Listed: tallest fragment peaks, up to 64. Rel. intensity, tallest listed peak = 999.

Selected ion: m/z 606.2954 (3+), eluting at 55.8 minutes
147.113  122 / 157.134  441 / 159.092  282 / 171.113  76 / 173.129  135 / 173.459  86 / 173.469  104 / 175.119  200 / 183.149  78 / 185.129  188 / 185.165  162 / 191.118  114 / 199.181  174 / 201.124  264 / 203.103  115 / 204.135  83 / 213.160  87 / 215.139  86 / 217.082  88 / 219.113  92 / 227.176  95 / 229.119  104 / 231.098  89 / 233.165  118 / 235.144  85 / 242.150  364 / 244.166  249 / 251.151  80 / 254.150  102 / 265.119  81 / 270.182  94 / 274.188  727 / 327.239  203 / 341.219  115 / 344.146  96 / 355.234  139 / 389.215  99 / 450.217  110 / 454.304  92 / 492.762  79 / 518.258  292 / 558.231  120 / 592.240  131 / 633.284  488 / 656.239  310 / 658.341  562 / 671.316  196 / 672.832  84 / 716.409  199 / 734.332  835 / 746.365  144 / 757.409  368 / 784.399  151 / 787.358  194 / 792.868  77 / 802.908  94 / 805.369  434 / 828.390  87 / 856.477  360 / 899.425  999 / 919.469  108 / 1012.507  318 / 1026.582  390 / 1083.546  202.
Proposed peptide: AGYEHLLDIATDEDVR, confident
Mods: none
Theoretical neutral mass: 1815.8639 Da
Intensity explained: 52%
Bonds covered: 11 of 15
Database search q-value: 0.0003
Neutral mass: 1815.864 Da
Residues the ladder does not order: A1-H5
Interpreted peaks:
147.113  122 [n/a] / 157.134  441 [int. IA-CO] / 159.092  282 [n/a] / 171.113  76 [n/a] / 173.129  135 [n/a] / 173.459  86 [n/a] / 173.469  104 [n/a] / 175.119  200 [y1] / 183.149  78 [n/a] / 185.129  188 [int. IA] / 185.165  162 [n/a] / 191.118  114 [n/a] / 199.181  174 [int. LL-CO] / 201.124  264 [int. LD-CO] / 203.103  115 [n/a] / 204.135  83 [n/a] / 213.160  87 [n/a] / 215.139  86 [n/a] / 217.082  88 [int. TD] / 219.113  92 [n/a] / 227.176  95 [int. LL] / 229.119  104 [int. LD] / 231.098  89 [n/a] / 233.165  118 [n/a] / 235.144  85 [n/a] / 242.150  364 [n/a] / 244.166  249 [n/a] / 251.151  80 [int. HL] / 254.150  102 [n/a] / 265.119  81 [n/a] / 270.182  94 [n/a] / 274.188  727 [y2] / 327.239  203 [n/a] / 341.219  115 [n/a] / 344.146  96 [int. EDV] / 355.234  139 [n/a] / 389.215  99 [y3] / 450.217  110 [b8++] / 454.304  92 [n/a] / 492.762  79 [n/a] / 518.258  292 [y4] / 558.231  120 [b5] / 592.240  131 [n/a] / 633.284  488 [y5] / 656.239  310 [n/a] / 658.341  562 [n/a] / 671.316  196 [b6] / 672.832  84 [n/a] / 716.409  199 [n/a] / 734.332  835 [y6] / 746.365  144 [n/a] / 757.409  368 [n/a] / 784.399  151 [b7] / 787.358  194 [y7-H2O] / 792.868  77 [n/a] / 802.908  94 [n/a] / 805.369  434 [y7] / 828.390  87 [n/a] / 856.477  360 [n/a] / 899.425  999 [b8] / 919.469  108 [n/a] / 1012.507  318 [b9] / 1026.582  390 [n/a] / 1083.546  202 [b10].

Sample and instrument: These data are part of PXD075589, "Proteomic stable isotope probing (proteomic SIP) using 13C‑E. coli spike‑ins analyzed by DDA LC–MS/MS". Sample conditions: organism: mouse gut microbiome with Escherichia coli spike-in; material: feces peptides spiked with E. coli peptides; treatment: 13C-labeled E. coli peptide spike-in; dose: 2 atom% 13C. Peptides were produced with trypsin as the protease. Instrument: Orbitrap Fusion (fragmentation by HCD).